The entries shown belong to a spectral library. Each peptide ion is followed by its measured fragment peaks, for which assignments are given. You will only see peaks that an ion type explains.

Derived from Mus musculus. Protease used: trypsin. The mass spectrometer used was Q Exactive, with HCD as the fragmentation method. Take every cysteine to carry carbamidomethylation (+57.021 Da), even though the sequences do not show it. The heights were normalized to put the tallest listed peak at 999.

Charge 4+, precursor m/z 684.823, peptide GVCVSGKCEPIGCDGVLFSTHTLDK
130.0853  89 y1-NH3; 133.0427  839 imm. C(cam); 147.1121  154 y1;
157.0967  352 b2; 186.1234  95 internal GK; 218.0586  102 internal GC;
232.1106  790 internal VC-CO; 260.1051  341 internal VC; 262.1389  152 y2;
290.0798  121 internal CE; 317.1267  764 b3; 333.0857  162 internal GCD;
347.1364  134 internal CVS; 375.2226  94 y3; 404.1609  133 internal CVSG;
416.1948  98 b4; 474.7427  179 y8^2+; 476.2685  219 y4;
503.2283  90 b5; 522.2755  93 y9-H2O^2+; 531.2839  297 y9^2+;
537.7391  102 b10^2+; 543.2237  105 internal PIGCD; 587.2969  179 y16^3+;
609.3270  100 y11^2+; 613.3260  212 y5; 714.3809  190 y6;
746.8492  110 y13^2+; 774.3674  121 y21^3+; 774.6982  190 y21^3+ isotope;
775.3660  569 y14^2+; 801.4076  782 y7; 807.3812  105 y22^3+;
848.3782  94 b8; 871.4377  98 y16-H2O^2+; 880.4373  479 y16^2+;
930.4619  100 y8-H2O; 948.4752  999 y8; 977.4139  326 b9;
1043.5488  113 y9-H2O; 1061.5585  964 y9; 1217.6588  186 y11;
1332.6835  157 y12; 1549.7397  143 y14; 1550.7301  161 y14 isotope
Conf.: secure